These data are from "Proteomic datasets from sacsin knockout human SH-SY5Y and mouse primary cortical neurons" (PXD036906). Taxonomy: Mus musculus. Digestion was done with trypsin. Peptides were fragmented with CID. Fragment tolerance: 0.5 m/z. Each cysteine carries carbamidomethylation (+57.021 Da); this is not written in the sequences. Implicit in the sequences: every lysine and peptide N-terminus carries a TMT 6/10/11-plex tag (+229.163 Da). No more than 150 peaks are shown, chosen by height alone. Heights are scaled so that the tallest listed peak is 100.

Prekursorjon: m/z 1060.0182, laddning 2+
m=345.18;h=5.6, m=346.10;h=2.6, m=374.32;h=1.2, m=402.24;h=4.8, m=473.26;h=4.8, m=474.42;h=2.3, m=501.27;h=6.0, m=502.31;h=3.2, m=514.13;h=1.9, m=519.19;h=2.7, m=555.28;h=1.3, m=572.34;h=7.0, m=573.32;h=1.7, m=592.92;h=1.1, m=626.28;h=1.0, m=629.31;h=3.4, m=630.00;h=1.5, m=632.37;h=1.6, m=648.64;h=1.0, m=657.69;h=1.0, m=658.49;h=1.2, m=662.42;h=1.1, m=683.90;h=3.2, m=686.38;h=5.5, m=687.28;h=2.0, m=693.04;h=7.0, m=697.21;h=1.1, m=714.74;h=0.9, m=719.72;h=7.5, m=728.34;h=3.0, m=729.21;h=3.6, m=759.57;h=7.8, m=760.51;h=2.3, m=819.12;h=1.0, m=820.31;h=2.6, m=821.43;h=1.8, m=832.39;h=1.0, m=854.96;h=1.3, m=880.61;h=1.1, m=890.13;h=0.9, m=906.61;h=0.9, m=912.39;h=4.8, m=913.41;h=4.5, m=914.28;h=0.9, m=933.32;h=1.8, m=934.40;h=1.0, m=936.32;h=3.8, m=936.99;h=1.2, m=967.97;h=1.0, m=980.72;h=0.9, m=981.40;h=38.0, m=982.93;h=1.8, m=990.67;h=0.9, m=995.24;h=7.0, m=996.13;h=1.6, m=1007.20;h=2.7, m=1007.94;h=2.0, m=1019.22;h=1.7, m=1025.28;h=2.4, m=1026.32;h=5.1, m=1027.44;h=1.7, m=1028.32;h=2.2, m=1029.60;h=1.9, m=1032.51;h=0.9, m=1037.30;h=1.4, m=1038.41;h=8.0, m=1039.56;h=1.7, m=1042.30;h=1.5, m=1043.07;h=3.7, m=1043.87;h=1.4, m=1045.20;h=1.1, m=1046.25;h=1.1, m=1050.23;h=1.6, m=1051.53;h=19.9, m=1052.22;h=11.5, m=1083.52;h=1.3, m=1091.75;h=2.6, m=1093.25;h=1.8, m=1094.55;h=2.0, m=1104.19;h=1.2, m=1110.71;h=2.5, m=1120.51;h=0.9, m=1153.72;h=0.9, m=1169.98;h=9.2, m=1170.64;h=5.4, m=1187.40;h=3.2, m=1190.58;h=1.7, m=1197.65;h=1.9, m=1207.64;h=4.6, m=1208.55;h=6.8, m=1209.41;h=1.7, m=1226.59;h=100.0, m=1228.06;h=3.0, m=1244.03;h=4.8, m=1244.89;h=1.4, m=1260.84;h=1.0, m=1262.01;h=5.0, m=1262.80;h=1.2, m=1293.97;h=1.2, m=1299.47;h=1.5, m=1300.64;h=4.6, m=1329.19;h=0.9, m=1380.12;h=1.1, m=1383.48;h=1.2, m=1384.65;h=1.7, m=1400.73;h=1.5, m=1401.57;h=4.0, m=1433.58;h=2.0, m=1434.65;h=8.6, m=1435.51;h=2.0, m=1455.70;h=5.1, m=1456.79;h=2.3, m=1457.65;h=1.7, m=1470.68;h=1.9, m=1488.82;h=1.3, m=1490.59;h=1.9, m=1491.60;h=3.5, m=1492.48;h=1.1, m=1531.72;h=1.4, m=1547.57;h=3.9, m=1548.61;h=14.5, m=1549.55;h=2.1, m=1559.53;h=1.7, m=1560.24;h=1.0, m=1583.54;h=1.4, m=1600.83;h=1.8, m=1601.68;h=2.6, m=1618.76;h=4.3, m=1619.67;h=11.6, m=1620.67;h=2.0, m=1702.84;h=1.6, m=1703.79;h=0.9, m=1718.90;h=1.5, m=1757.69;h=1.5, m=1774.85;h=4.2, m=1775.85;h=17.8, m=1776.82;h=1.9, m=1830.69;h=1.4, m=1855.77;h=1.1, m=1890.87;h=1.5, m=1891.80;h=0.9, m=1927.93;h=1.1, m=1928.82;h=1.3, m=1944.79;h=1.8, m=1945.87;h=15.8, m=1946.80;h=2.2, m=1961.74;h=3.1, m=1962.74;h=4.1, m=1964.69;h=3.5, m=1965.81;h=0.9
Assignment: DGVAGGPENCLTSLTQDR [high]
Molecular formula: C83[13C]4H144N25[15N]O33S
Precursor error: +0.2 ppm
Backbone bonds with an ion: 9 of 17
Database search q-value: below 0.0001
Protein match: Adhesion G protein-coupled receptor B1 (Adgrb1, Q3UHD1)
Taxon: Mus musculus
Precursor neutral mass: 2118.022 Da
Marked peaks:
b4+	572.34
b1+	345.18
b6+	686.38
b2+	402.24
a3+	473.26
b8+	912.39
y10+	1207.64
y15+	1618.76
y17+	1774.85
b5+	629.31
y4+	519.19
y7+	820.31
y15-NH3+	1601.68
b6+ M+1	687.28
y7+ M+1	821.43
b4+ M+1	573.32